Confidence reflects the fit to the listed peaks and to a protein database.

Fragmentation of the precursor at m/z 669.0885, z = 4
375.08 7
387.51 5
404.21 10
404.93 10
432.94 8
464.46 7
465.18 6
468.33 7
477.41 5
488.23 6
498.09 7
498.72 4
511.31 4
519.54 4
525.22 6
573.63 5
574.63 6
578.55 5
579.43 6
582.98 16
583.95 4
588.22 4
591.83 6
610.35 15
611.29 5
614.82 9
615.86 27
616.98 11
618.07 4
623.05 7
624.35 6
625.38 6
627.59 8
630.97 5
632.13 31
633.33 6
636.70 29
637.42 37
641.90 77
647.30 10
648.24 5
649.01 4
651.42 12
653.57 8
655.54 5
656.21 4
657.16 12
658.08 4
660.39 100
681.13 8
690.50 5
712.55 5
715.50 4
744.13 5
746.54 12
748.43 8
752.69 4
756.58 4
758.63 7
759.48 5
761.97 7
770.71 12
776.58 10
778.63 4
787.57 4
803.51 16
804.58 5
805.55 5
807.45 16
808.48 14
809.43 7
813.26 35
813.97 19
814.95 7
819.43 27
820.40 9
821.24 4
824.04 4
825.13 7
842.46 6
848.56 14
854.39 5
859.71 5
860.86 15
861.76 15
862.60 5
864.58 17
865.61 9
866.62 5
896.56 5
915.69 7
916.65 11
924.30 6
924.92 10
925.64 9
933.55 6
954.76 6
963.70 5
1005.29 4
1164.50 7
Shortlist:
1) EHRLEC[+57.0215]GANDMKVSLGKC[+57.0215]QLKSL: firm
Formula: C110H189N35O36S3 | Matched intensity: 11% | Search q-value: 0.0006 | From protein: Uromodulin (UMOD, P07911) | Location: 330-352 | Precursor neutral mass: 2672.325 Da | Residues the ladder does not order: E1-C6, G7-A8, N9-D10, K12-L15, G16-K17, C18-L20, K21-L23
Fragment assignments: 807.45 (b6-H2O) | 860.86 (y15^2+) | 657.16 (b11^2+) | 746.54 (y13^2+) | 776.58 (b20^3+) | 924.92 (y17^2+) | 647.30 (b5-H2O) | 681.13 (y12^2+) | 748.43 (y6) | 933.55 (y8) | 648.24 (b5-H2O isotope)

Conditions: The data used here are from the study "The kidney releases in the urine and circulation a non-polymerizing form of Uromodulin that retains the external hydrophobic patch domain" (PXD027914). The material is from Homo sapiens. Sample details: method: Orbitrap Fusion Lumos, chymotrypsin digest, CID. Peptides were generated by digestion with chymotrypsin. Acquired with CID fragmentation. MS2 resolution: low (0.5 m/z tolerance).